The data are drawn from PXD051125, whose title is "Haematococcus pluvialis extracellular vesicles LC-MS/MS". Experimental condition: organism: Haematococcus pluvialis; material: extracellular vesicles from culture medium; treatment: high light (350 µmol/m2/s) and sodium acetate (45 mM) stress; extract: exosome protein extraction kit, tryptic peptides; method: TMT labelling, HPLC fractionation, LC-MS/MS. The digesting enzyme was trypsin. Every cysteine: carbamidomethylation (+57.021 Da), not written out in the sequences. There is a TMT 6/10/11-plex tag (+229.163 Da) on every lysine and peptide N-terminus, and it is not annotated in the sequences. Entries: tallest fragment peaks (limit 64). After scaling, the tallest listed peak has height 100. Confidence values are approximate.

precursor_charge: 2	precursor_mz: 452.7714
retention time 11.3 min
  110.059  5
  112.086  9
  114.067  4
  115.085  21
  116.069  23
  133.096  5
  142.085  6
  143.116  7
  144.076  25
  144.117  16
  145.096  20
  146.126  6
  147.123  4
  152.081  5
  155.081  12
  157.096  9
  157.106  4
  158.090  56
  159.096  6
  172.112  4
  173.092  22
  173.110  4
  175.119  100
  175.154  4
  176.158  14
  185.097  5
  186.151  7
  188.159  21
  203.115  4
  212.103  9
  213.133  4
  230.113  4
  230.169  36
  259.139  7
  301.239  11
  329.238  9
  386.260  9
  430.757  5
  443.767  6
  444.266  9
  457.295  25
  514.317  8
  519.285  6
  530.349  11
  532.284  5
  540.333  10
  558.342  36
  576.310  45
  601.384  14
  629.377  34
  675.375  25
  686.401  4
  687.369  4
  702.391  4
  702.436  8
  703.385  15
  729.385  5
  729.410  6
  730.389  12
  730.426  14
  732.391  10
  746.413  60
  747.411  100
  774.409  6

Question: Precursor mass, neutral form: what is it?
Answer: Taking the proton mass 1.00728 off the m/z and then multiplying by 2 gives 903.528 Da.

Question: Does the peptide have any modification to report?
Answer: Negative.

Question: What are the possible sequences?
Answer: VGATATR (secure)

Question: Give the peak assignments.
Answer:
- 112.086: immonium R-NH3
- 158.090: y1-NH3
- 175.119: y1
- 212.103: GAT-H2O internal
- 230.113: GAT internal
- 230.169: whole tag
- 259.139: y2-NH3
- 301.239: a1
- 329.238: b1
- 386.260: b2
- 443.767: parent-H2O(2+)
- 444.266: parent-NH3(2+)
- 457.295: b3
- 519.285: y5
- 530.349: a4
- 540.333: b4-H2O
- 558.342: b4
- 576.310: y6
- 601.384: a5
- 629.377: b5
- 702.436: a6
- 730.426: b6